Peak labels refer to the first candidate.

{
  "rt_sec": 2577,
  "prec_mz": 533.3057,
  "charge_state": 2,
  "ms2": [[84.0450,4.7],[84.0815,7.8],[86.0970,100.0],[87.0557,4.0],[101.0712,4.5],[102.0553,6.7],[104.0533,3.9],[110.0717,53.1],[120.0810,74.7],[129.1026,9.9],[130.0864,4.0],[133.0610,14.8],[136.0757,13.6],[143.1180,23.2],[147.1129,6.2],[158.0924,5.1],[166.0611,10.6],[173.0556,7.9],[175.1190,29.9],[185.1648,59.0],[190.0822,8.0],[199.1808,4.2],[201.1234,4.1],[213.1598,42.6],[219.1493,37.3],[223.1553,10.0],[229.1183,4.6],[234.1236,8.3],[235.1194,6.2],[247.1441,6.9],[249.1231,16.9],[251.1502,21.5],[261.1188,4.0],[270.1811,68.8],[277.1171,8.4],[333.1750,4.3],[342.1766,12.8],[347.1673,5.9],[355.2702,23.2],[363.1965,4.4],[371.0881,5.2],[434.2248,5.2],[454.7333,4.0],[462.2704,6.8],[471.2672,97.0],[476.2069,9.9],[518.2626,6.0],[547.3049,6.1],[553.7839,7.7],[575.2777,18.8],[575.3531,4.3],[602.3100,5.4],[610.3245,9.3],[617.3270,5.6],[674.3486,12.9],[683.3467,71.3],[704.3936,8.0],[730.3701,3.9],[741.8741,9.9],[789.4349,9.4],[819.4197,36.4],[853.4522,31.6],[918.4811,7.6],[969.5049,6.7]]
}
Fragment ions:
mz,ion
175.1190,y1 +R
471.2672,y4 +PQA
683.3467,y6 +PD
342.1766,y6++
853.4522,y8 +GI
213.1598,b2 +LV
270.1811,b3 +G
158.0924,y1-NH3
333.1750,y6-H2O++
185.1648,a2
84.0450,imm(Q-NH3)
86.0970,imm(L/I)
101.0712,imm(Q)
Ranked matches:
1) LVGIPDPQAR	99%
Formula: C47H80N14O14 | Monoisotopic mass: 1064.5978 Da | Error: -0.9 ppm | Intensity explained: 47% | Backbone bonds with an ion: 5 of 9 | Order taken from the database: L1-V2, P5-D6, P7-A9
Likely also present: FVDELVSTR [z=2] - b2 247.1441, y3 363.1965, y4 462.2704, y5 575.3531, y6 704.3936, y7 819.4197

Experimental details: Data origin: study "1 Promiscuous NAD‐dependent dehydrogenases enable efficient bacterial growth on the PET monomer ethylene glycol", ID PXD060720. Sample origin: Paracoccus denitrificans SD1. Recorded for this sample: material: cells. The protease here was trypsin. Tandem mass spectra were obtained on Orbitrap Exploris 480 by means of HCD fragmentation.